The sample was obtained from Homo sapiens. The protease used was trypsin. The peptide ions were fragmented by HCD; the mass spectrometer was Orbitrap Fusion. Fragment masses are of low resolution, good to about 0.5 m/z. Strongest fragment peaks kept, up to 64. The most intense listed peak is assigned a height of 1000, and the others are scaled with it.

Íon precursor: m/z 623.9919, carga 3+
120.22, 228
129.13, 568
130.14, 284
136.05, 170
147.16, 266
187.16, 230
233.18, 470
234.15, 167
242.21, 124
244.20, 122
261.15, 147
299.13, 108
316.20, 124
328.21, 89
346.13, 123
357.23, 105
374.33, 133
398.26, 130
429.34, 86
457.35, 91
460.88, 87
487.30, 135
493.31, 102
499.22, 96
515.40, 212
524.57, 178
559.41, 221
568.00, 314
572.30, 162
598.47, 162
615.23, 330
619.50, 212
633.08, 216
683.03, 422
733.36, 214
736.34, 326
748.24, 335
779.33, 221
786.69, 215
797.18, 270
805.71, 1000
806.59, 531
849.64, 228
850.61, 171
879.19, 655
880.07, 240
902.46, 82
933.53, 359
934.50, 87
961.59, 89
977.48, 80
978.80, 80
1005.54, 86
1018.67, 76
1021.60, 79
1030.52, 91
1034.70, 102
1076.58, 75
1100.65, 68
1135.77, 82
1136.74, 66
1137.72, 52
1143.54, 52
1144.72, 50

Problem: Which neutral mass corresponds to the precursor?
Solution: Evaluating 3 × (m/z − 1.00728) gives 1868.954 Da.

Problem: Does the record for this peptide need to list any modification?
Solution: No, nothing to report.

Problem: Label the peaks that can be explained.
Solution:
immonium F 120.22
y1-H2O+ 129.13
y1+ 147.16
a2+ 233.18
y2-H2O+ 242.21
b2+ 261.15
y3-NH3+ 357.23
y3+ 374.33
y12+++ 460.88
y13+++ 499.22
b10++ 568.00
y11++ 633.08
y6+ 736.34
y13++ 748.24
y14++ 805.71
y7+ 849.64
y15++ 879.19
y8+ 977.48
b9+ 1021.60
y9+ 1034.70
y10+ 1135.77
y10+ 13C 1136.74

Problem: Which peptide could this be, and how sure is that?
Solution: LFDDDETGKISFKNLK, probability 99%

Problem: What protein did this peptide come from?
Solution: Centrin-1 (CETN1, Q12798), residues 112 to 127 (shared; other genes: 1).

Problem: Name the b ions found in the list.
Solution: b2, b9 and b10.

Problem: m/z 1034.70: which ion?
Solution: The ion at m/z 1034.70 is y9+, corresponding to the last 9 residues (GKISFKNLK), charge 1+.